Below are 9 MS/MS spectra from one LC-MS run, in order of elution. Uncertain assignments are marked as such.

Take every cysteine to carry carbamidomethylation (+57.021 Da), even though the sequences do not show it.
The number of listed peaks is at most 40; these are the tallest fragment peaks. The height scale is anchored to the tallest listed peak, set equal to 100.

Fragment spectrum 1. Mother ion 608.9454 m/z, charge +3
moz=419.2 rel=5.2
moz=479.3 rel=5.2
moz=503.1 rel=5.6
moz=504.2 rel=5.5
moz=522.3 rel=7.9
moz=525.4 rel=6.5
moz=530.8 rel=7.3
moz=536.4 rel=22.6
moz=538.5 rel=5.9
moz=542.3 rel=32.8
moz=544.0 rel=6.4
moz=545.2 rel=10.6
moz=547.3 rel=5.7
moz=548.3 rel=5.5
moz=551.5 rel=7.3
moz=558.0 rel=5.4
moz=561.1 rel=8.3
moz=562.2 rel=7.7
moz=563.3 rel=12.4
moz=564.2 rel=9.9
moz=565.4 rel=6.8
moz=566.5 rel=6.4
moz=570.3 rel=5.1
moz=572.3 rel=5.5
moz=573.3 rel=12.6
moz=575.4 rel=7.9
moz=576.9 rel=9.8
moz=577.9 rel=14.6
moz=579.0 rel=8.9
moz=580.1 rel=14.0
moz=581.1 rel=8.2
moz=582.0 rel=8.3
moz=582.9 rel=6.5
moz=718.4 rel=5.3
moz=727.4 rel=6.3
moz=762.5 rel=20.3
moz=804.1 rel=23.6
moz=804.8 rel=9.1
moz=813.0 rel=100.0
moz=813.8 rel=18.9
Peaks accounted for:
y5 419.2
y12²⁺ 558.0
y16²⁺ 762.5
y17²⁺ +T 813.0
y17³⁺ 542.3
b10²⁺ 525.4
Sequences that fit:
- TVTANSHNHSGANN[Deamidated]GGSAK | uncertain, 45%
- TVTANSHN[Deamidated]HSGANNGGSAK | outside chance, 5%
- TVTAN[Deamidated]SHNHSGANNGGSAK | outside chance, 5%
These differ only in where the modification sits.

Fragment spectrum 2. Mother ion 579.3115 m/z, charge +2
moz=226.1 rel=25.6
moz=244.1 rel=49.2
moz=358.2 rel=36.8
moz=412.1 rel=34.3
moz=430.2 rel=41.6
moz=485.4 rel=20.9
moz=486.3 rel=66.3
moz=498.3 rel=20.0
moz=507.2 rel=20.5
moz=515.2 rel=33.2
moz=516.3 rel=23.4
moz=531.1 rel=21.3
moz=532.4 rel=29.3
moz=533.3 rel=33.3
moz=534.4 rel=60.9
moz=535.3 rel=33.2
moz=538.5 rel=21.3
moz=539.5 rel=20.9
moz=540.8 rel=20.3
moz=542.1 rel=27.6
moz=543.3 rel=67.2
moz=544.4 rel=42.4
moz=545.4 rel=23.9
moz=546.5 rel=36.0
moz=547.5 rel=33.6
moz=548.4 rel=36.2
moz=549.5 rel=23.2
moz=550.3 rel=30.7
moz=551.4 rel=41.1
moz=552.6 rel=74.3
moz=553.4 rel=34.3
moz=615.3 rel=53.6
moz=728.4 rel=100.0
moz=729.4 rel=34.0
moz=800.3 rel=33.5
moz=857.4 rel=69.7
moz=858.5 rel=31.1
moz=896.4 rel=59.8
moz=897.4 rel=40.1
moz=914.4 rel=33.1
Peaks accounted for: no assignments
Sequences that fit: no reliable match

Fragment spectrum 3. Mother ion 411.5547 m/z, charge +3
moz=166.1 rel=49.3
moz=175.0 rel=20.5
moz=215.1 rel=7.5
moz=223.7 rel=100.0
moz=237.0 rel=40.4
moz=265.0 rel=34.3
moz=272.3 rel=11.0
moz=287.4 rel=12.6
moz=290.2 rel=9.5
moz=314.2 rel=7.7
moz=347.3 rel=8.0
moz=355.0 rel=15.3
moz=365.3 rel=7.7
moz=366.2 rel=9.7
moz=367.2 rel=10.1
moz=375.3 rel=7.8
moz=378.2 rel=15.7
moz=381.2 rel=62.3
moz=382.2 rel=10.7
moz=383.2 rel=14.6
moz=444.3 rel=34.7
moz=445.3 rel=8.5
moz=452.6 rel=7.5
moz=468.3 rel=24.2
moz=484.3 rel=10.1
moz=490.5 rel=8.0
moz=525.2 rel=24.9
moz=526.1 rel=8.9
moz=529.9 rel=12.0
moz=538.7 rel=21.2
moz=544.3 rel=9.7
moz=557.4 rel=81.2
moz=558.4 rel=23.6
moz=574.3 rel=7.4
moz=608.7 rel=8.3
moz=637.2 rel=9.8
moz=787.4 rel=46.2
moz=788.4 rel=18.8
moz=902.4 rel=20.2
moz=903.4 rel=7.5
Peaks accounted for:
y1 +R 175.0
y2²⁺ +R 166.1
y3²⁺ +D 223.7
y5³⁺ +FD 237.0
y6²⁺ +G 383.2
b5 525.2
b7 +FD 787.4
b8 +D 902.4
b9²⁺ +R 529.9
y2-NH3 314.2
y8²⁺ or b4 468.3
b5+i 526.1
b7+i 788.4
b8+i 903.4
Sequences that fit:
- [Formyl]-RLGIGFDDRR | outside chance, 30%
- [Formyl]-RLGLGFDDRR | outside chance, 30%
I/L variants: identical fragment masses.

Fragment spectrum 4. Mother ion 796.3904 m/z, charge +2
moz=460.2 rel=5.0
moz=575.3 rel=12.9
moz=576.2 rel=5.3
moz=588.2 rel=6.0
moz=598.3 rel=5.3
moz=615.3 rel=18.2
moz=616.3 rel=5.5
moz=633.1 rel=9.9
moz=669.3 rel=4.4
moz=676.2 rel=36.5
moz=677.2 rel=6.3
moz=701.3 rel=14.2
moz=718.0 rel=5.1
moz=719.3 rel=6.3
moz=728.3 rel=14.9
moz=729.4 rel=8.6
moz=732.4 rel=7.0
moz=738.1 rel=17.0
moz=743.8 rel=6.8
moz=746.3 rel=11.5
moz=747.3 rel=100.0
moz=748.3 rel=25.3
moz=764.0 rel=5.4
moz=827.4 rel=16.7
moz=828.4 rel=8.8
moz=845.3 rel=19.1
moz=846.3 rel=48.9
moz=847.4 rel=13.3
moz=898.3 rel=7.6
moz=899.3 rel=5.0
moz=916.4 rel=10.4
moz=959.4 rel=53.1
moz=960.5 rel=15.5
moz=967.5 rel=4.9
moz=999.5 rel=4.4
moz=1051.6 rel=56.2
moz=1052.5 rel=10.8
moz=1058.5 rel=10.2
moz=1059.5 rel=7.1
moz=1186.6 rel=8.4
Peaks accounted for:
y4 460.2
y5 +D 575.3
y6 +T 676.2
y7 +A 747.3
y8 +V 846.3
y9 +L 959.4
y10 +V 1058.5
y11 +Q 1186.6
b6 633.1
b7 +L 746.3
b8 +V 845.3
b9 +A 916.4
y14-H2O²⁺ 743.8
b6-H2O 615.3
b7-H2O 728.3
b8-H2O 827.4
b9-H2O 898.3
b10-H2O 999.5
y5+i 576.2
y6+i 677.2
b7-H2O+i 729.4
y7+i 748.3
y8+i 847.4
y9+i 960.5
y10+i 1059.5
Sequences that fit:
- SASCQVLVATDVAS[Formyl]R | favoured, 80%

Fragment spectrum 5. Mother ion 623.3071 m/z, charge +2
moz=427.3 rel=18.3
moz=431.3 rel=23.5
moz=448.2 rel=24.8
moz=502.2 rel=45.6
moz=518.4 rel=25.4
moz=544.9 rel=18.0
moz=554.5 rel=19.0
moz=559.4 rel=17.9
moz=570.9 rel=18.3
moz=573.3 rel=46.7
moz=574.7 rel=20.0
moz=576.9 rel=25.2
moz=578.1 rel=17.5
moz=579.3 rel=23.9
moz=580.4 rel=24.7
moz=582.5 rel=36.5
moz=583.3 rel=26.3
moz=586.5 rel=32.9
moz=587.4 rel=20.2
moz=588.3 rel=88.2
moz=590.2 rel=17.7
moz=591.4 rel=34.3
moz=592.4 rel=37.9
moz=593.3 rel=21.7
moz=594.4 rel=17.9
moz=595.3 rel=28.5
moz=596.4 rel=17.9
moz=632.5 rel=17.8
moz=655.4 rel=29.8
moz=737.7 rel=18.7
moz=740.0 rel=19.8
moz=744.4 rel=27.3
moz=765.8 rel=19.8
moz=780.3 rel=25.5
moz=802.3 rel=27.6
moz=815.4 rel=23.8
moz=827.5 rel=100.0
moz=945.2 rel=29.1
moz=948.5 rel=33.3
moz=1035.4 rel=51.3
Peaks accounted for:
y4 580.4
y6 +EA 780.3
y8 +PA 948.5
y9 +S 1035.4
y9²⁺ 518.4
y10²⁺ +I 574.7
b6 595.3
b5-H2O 448.2
Sequences that fit:
- PISPAEAFEER | outside chance, 35%
- TAEET[Formyl]LAAAGQR | outside chance, 20%
- [Formyl]-TAEETLAAAGQR | outside chance, 5%

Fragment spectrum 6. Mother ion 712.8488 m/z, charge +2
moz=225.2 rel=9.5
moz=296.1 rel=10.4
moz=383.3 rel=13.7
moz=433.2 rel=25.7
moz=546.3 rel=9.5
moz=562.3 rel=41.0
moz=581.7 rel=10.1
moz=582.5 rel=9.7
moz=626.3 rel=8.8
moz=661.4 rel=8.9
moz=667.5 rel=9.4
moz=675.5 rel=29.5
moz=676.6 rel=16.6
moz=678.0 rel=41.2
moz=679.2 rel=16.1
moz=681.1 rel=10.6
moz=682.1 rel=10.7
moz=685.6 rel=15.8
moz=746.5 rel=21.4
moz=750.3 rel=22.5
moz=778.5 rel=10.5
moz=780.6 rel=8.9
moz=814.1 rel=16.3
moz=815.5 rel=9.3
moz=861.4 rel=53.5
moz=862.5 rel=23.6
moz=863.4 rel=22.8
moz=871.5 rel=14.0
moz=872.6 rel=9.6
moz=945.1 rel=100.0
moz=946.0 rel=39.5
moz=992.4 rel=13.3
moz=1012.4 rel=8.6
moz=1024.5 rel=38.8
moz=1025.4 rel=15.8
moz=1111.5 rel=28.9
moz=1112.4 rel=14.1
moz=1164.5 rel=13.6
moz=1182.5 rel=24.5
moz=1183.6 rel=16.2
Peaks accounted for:
y4 433.2
y5 +E 562.3
y7 +AL 746.5
y8 +D 861.4
y9 +Y 1024.5
y10 +S 1111.5
y11 +A 1182.5
b7 750.3
b9 +LE 992.4
b11 +TA 1164.5
b2-H2O 225.2
b3-H2O 296.1
b4-H2O 383.3
b5-H2O 546.3
y8+i 862.5
y9+i 1025.4
y10+i 1112.4
y11+i 1183.6
Sequences that fit:
- [Acetyl]-LSASYDALETANK | favoured, 80%

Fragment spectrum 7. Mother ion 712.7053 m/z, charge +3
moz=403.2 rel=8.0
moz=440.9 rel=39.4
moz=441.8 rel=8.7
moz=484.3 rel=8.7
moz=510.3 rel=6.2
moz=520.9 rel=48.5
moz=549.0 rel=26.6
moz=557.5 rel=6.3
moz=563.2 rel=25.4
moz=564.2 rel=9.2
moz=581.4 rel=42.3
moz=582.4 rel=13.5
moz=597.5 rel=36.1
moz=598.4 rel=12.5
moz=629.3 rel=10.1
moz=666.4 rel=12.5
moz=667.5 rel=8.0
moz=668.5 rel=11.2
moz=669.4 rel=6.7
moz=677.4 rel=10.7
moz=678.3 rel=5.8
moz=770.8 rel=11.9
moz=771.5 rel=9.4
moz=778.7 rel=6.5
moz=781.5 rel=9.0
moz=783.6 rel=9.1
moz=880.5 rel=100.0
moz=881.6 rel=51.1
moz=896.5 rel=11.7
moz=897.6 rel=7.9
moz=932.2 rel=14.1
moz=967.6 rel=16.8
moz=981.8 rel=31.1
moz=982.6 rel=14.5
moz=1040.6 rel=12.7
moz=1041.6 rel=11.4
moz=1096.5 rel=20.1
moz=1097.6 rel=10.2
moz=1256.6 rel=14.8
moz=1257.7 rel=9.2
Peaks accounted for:
y5 597.5
y6 +A 668.5
y7 +D 783.6
y8 +P 880.5
y8²⁺ 440.9
y9 +C 1040.6
y9²⁺ 520.9
y14²⁺ 778.7
b4 510.3
b5 +A 581.4
b7 +LS 781.5
b8 +D 896.5
b9 +A 967.6
b9²⁺ 484.3
b10 +E 1096.5
b10²⁺ 549.0
b11 +C 1256.6
b11²⁺ 629.3
b14²⁺ +PDA 770.8
b17²⁺ +PLL 932.2
b18²⁺ +V 981.8
a6 666.4
b6-NH3 or b12²⁺ 677.4
b5+i 582.4
y5+i 598.4
y8+i 881.6
b8+i 897.6
b10+i 1097.6
b11+i 1257.7
Sequences that fit:
- [Delta:H(2)C(2)]-ELLQALSDAECPDAPLLVR | probable, 85%
Precursor error: +0.4 ppm

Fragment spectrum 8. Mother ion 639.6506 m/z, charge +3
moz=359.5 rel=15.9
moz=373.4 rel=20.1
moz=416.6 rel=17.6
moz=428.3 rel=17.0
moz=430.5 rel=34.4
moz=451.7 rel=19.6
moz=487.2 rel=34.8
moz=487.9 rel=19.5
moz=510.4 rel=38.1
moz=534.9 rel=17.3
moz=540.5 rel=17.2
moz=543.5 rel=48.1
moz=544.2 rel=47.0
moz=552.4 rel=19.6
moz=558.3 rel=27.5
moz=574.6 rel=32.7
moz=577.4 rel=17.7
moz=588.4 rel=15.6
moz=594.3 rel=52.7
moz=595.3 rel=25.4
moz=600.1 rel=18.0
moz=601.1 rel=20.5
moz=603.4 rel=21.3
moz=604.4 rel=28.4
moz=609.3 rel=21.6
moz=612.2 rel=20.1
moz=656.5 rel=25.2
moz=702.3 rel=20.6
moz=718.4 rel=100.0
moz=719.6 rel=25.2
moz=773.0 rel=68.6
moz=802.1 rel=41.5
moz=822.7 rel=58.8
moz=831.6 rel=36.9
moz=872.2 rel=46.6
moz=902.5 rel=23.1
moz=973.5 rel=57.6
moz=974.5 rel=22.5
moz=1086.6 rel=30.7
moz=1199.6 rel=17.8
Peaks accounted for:
y3 +VVR 373.4
y4 +G 430.5
y5 +Q 558.3
y6 +C 718.4
y7 +L 831.6
y7²⁺ 416.6
b5 702.3
b7 +AE 902.5
b8 +A 973.5
b8²⁺ 487.2
b9 +L 1086.6
b9²⁺ 544.2
b10 +L 1199.6
b13²⁺ +CQG 773.0
b14²⁺ +V 822.7
b15²⁺ +V 872.2
y5-H2O 540.5
b9-H2O²⁺ 534.9
b8+i 974.5
Sequences that fit:
- [Delta:H(2)C(2)]-IWSCEAEALLCQGVVR | probable, 85%
Precursor error: +0.8 ppm

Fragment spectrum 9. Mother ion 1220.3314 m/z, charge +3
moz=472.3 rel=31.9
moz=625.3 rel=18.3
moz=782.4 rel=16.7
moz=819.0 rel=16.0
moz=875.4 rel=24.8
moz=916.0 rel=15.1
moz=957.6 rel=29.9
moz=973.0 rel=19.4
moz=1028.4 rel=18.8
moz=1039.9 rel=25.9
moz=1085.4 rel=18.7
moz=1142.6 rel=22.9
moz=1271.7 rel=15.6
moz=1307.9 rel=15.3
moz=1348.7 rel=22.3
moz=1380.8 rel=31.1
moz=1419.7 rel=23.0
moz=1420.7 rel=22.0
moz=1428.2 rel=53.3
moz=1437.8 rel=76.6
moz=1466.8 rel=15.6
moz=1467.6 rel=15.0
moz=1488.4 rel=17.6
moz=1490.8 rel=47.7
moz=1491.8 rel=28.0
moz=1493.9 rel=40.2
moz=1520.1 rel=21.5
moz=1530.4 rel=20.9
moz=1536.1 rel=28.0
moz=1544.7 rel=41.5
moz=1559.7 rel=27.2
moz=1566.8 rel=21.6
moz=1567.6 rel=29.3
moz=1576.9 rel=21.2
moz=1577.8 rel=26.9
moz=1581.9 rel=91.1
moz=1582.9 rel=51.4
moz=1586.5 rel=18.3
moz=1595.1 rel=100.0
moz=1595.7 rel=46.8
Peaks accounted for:
y4 472.3
y9 957.6
y10 +A 1028.4
y15 1581.9
y20²⁺ 1085.4
y30²⁺ 1559.7
b13 1348.7
b14 +A 1419.7
b15 +A 1490.8
y14-H2O 1466.8
b20²⁺ or y30³⁺ 1039.9
b14+i 1420.7
b15+i 1491.8
y15+i 1582.9
Sequences that fit:
- VLESLSIIGEHIGAAPYDIVPVLEDAGLLTTPVEK | uncertain, 60%

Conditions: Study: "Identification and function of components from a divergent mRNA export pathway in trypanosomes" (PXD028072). The sample was sourced from Trypanosoma cruzi Dm28c. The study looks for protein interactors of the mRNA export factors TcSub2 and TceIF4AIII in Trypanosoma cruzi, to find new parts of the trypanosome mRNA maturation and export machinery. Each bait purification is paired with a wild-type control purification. Digestion enzyme: trypsin. Data acquired on LTQ Orbitrap XL ETD. Expect fragment mass errors of up to 0.5 m/z.